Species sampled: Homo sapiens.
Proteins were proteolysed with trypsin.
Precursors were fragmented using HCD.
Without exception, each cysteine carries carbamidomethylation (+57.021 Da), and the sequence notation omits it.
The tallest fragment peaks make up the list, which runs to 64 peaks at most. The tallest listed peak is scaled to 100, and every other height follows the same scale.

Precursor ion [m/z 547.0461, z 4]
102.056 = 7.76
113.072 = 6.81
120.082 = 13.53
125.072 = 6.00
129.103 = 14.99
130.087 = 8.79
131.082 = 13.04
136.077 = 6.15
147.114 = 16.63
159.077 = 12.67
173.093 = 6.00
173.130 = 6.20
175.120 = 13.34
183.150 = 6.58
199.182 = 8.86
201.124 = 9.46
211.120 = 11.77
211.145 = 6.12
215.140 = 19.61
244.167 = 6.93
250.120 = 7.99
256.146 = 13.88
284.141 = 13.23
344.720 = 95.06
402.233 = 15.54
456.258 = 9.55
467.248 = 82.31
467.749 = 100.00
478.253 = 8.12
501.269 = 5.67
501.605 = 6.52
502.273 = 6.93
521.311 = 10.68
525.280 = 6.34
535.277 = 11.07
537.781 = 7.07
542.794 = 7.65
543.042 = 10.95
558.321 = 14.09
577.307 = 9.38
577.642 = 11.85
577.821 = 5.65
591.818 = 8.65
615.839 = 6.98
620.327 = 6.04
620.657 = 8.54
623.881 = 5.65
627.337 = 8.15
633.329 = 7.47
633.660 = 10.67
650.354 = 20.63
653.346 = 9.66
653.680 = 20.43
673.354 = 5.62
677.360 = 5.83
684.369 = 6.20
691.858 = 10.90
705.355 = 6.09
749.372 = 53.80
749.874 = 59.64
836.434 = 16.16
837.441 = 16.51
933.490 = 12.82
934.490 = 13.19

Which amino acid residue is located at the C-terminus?
The residue is arginine (R).

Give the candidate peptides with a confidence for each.
ARVEVERDNLAEDIMRLR (prob. 99%)

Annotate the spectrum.
102.056 immonium E; 175.120 y1; 211.120 b2-NH3; 344.720 y5^2; 402.233 y6^2; 456.258 b4; 478.253 b8^2; 501.269 y12^3; 501.605 y12^3 iso1; 502.273 y8^2; 535.277 b9^2; 542.794 precursor-NH3^4; 543.042 precursor-NH3^4 iso1; 558.321 y4-NH3; 577.307 y14^3; 577.642 y14^3 iso1; 591.818 b10^2; 615.839 y10^2; 620.327 y15^3; 620.657 y15^3 iso1; 627.337 b11^2; 633.329 b16^3; 633.660 b16^3 iso1; 653.346 y16^3; 653.680 y16^3 iso1; 673.354 y11^2; 684.369 b6; 691.858 b12^2; 749.372 b13^2; 749.874 b13^2 iso1

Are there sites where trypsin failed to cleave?
Missed after R2, R7 and R16; count 3.

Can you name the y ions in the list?
y1, y5, y6, y8, y10, y11, y12, y14, y15 and y16.